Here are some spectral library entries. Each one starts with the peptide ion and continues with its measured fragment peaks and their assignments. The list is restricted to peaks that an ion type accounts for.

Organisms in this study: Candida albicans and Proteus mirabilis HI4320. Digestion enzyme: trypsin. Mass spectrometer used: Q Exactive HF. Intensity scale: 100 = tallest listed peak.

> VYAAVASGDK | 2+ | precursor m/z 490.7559
-----
m/z=129.102 | I=16.2 | ion=y1-H2O
m/z=130.086 | I=8.6 | ion=y1-NH3
m/z=136.076 | I=100.0 | ion=imm Y
m/z=143.081 | I=2.4 | ion=internal AA
m/z=143.118 | I=3.4 | ion=internal AV-CO
m/z=147.113 | I=10.8 | ion=y1
m/z=159.076 | I=2.8 | ion=internal AS
m/z=171.113 | I=4.0 | ion=internal AV
m/z=207.112 | I=4.9 | ion=internal YA-CO
m/z=235.106 | I=4.5 | ion=internal YA
m/z=235.144 | I=43.5 | ion=a2
m/z=242.150 | I=12.2 | ion=internal AAV
m/z=244.129 | I=2.0 | ion=y2-H2O
m/z=260.087 | I=1.3 | ion=internal SGD
m/z=262.139 | I=5.5 | ion=y2
m/z=263.139 | I=14.9 | ion=b2
m/z=306.145 | I=5.5 | ion=internal YAA
m/z=313.187 | I=3.2 | ion=internal AAVA
m/z=319.161 | I=11.4 | ion=y3
m/z=329.181 | I=1.2 | ion=internal AVAS
m/z=331.125 | I=4.9 | ion=internal ASGD
m/z=334.177 | I=5.2 | ion=b3
m/z=388.184 | I=2.1 | ion=y4-H2O
m/z=405.215 | I=1.5 | ion=b4
m/z=406.192 | I=22.7 | ion=y4
m/z=459.221 | I=2.5 | ion=y5-H2O
m/z=477.230 | I=23.0 | ion=y5
m/z=576.298 | I=9.5 | ion=y6
m/z=647.334 | I=11.2 | ion=y7
m/z=718.372 | I=22.3 | ion=y8
m/z=881.434 | I=4.4 | ion=y9
-----
Est. probability: 99%

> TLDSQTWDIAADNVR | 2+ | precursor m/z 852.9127
-----
m/z=159.092 | I=5.4 | ion=imm W
m/z=175.071 | I=6.0 | ion=internal DS-CO
m/z=175.119 | I=21.6 | ion=y1
m/z=185.056 | I=4.8 | ion=internal DS-H2O
m/z=187.144 | I=100.0 | ion=a2
m/z=197.129 | I=4.3 | ion=b2-H2O
m/z=201.124 | I=4.0 | ion=internal LD-CO
m/z=203.066 | I=20.5 | ion=internal DS
m/z=212.103 | I=5.6 | ion=internal QT-H2O
m/z=215.139 | I=31.1 | ion=b2
m/z=216.097 | I=8.7 | ion=internal SQ
m/z=229.118 | I=8.3 | ion=internal LD
m/z=230.113 | I=4.2 | ion=internal QT
m/z=274.187 | I=5.1 | ion=y2
m/z=288.133 | I=4.2 | ion=internal TW
m/z=299.134 | I=4.9 | ion=internal SQT-H2O
m/z=312.154 | I=3.9 | ion=b3-H2O
m/z=313.112 | I=4.8 | ion=internal DSQ-H2O
m/z=317.145 | I=3.7 | ion=internal SQT
m/z=330.165 | I=18.5 | ion=b3
m/z=331.124 | I=4.9 | ion=internal DSQ
m/z=371.203 | I=5.9 | ion=y3-NH3
m/z=388.230 | I=43.4 | ion=y3
m/z=399.189 | I=3.9 | ion=b4-H2O
m/z=403.162 | I=4.1 | ion=internal TWD
m/z=432.170 | I=6.0 | ion=internal DSQT
m/z=486.228 | I=3.8 | ion=y4-NH3
m/z=503.257 | I=11.2 | ion=y4
m/z=527.246 | I=3.9 | ion=b5-H2O
m/z=574.293 | I=22.1 | ion=y5
m/z=628.296 | I=5.3 | ion=b6-H2O
m/z=645.333 | I=47.0 | ion=y6
m/z=758.415 | I=49.4 | ion=y7
m/z=873.441 | I=38.6 | ion=y8
m/z=1059.520 | I=35.5 | ion=y9
m/z=1160.569 | I=33.8 | ion=y10
m/z=1288.621 | I=6.5 | ion=y11
m/z=1375.656 | I=6.2 | ion=y12
-----
Est. probability: 99%

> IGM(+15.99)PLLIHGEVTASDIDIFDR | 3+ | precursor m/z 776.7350
-----
m/z=120.081 | I=17.5 | ion=imm F
m/z=143.118 | I=17.0 | ion=a2
m/z=158.093 | I=11.5 | ion=y1-NH3
m/z=171.113 | I=66.9 | ion=b2
m/z=175.119 | I=100.0 | ion=y1
m/z=183.112 | I=12.8 | ion=internal VT-H2O
m/z=183.149 | I=46.0 | ion=internal PL-CO
m/z=195.087 | I=19.0 | ion=internal HG
m/z=201.123 | I=19.9 | ion=internal VT
m/z=205.065 | I=14.9 | ion=internal GM(+15.99)
m/z=211.144 | I=83.6 | ion=internal PL
m/z=229.118 | I=13.8 | ion=internal EV
m/z=251.150 | I=20.0 | ion=internal IH
m/z=254.150 | I=34.1 | ion=b3-CH4SO
m/z=286.139 | I=18.2 | ion=internal GEV
m/z=290.146 | I=8.4 | ion=y2
m/z=306.118 | I=10.7 | ion=internal HGE-H2O
m/z=318.149 | I=29.2 | ion=b3
m/z=324.130 | I=16.1 | ion=internal HGE
m/z=324.228 | I=83.6 | ion=internal PLL
m/z=364.235 | I=8.7 | ion=internal LIH
m/z=420.185 | I=14.2 | ion=y3-NH3
m/z=423.198 | I=12.2 | ion=internal HGEV
m/z=437.214 | I=32.7 | ion=y3
m/z=437.310 | I=11.2 | ion=internal PLLI
m/z=464.287 | I=8.5 | ion=b5-CH4SO
m/z=528.282 | I=10.8 | ion=b5
m/z=550.299 | I=99.8 | ion=y4
m/z=574.371 | I=13.1 | ion=internal PLLIH
m/z=665.324 | I=33.3 | ion=y5
m/z=778.411 | I=59.3 | ion=y6
m/z=893.434 | I=12.9 | ion=y7
m/z=980.462 | I=32.4 | ion=y8
m/z=1051.498 | I=28.5 | ion=y9
m/z=1152.565 | I=31.7 | ion=y10
m/z=1251.609 | I=16.9 | ion=y11
m/z=1437.686 | I=41.3 | ion=y13
m/z=1574.737 | I=30.7 | ion=y14
-----
Est. probability: 99%